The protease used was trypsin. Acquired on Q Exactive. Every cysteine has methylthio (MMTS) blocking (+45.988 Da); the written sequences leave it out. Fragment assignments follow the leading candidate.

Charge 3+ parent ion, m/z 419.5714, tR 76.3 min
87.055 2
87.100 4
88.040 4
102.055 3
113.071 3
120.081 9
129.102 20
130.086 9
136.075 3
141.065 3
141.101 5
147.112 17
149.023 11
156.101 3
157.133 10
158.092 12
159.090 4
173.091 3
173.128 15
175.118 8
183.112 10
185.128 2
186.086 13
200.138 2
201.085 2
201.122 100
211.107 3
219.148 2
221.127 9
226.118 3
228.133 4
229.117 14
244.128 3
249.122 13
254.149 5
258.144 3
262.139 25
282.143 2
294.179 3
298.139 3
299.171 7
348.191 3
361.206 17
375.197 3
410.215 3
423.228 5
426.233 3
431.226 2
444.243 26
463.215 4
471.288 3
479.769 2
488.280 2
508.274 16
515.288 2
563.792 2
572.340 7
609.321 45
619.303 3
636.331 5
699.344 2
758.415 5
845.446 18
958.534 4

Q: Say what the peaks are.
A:
- 147.112: y1
- 444.243: y4
- 572.340: y5
- 758.415: y6
- 845.446: y7
- 423.228: y7(2+)
- 958.534: y8
- 479.769: y8(2+)
- 515.288: y9(2+)
- 228.133: b2
- 299.171: b3
- 129.102: y1-H2O
- 130.086: y1-NH3
- 258.144: y2-H2O
- 426.233: y4-H2O
- 563.792: y10-NH3(2+)
- 211.107: b2-NH3
- 282.143: b3-NH3
- 200.138: a2
- 298.139: internal-PAE
- 87.055: imm. N
- 102.055: imm. E
- 159.090: imm. W

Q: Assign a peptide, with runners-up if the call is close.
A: {"INAISWKPAEK": "99%"}

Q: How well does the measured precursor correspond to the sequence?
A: Since the calculated m/z is 419.5714, the error works out to -0.1 ppm.

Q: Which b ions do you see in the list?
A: b2 and b3.

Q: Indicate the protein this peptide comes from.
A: Actin-interacting protein 1 (AIP1, P46680), residues 534 to 544.

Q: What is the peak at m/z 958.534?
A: It is y8 at m/z 958.534: the last 8 residues (ISWKPAEK), charge 1+.